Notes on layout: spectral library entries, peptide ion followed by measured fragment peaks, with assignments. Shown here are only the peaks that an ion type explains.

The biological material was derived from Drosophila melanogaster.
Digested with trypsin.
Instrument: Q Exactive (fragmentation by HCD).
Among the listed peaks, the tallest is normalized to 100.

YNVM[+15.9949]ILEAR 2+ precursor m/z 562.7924
102.055; 14% imm. E
104.053; 34% imm. M
136.076; 100% imm. Y
175.119; 25% y1
246.155; 14% y2
278.113; 24% b2
488.282; 15% y4
601.367; 13% y5
684.407; 14% y6-CH4SO
748.402; 22% y6
783.473; 13% y7-CH4SO
Confidence: near certain

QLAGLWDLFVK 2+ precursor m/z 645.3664
101.071; 22% a1
120.081; 59% imm. F
129.066; 23% int. AG
129.102; 52% y1-H2O
130.087; 30% y1-NH3
143.118; 18% int. GL-CO
147.113; 61% y1
159.092; 45% imm. W
171.113; 8% int. GL
201.123; 9% int. DL-CO
214.155; 100% a2
224.139; 34% b2-H2O
225.122; 18% b2-NH3
229.118; 12% int. DL
242.150; 35% b2
246.181; 36% y2
261.159; 12% int. LF
295.177; 12% b3-H2O
296.160; 63% b3-NH3
302.114; 24% int. WD
313.188; 14% b3
352.197; 9% b4-H2O
353.181; 46% b4-NH3
376.187; 17% int. DLF
393.250; 39% y3
415.198; 29% int. LWD
465.282; 10% b5-H2O
466.267; 8% b5-NH3
472.218; 9% int. GLWD
506.334; 40% y4
562.265; 8% int. WDLF
621.363; 28% y5
636.362; 24% precursor-H2O²⁺
766.390; 40% b7-H2O
807.440; 62% y6
879.473; 24% b8-H2O
920.523; 10% y7
977.548; 28% y8
1026.535; 21% b9-H2O
1048.583; 49% y9
Confidence: near certain

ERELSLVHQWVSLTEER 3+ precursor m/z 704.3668
101.071; 15% imm. Q
102.055; 8% a1
110.072; 100% imm. H
159.092; 40% imm. W
175.119; 25% y1
201.123; 10% int. LS
215.139; 7% int. LT
266.124; 12% int. HQ
304.161; 23% y2
482.764; 31% b8²⁺
534.250; 9% y4
546.794; 41% b9²⁺
565.286; 11% y9-H2O²⁺
642.820; 9% y10²⁺
647.341; 9% y5
689.373; 8% b11²⁺
698.692; 15% precursor-NH3³⁺
700.400; 9% a6
728.394; 24% b6
734.367; 46% y6
799.467; 19% a7
827.463; 62% b7
833.437; 37% y7
964.521; 19% b8
1019.515; 52% y8
1147.576; 23% y9
Confidence: near certain